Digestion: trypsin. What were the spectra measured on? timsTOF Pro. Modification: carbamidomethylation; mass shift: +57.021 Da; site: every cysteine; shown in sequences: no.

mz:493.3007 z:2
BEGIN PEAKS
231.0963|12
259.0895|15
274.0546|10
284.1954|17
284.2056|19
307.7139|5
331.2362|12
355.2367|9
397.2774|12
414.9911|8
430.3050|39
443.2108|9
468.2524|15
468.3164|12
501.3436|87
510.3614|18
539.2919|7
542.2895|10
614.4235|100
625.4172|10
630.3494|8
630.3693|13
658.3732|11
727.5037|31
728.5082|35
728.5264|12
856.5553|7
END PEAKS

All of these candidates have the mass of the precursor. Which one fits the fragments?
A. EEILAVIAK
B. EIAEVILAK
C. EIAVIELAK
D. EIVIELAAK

Result: A, EEILAVIAK. Matches among the b and y ions: 8 for A, 4 for B, 2 for C and 1 for D.

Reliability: high, 99%
Fragment matches:
231.0963 → a2
259.0895 → b2
284.1954 → int LAV
307.7139 → y6^2+
331.2362 → y3
355.2367 → int AVIA
430.3050 → y4
501.3436 → y5
614.4235 → y6
727.5037 → y7
856.5553 → y8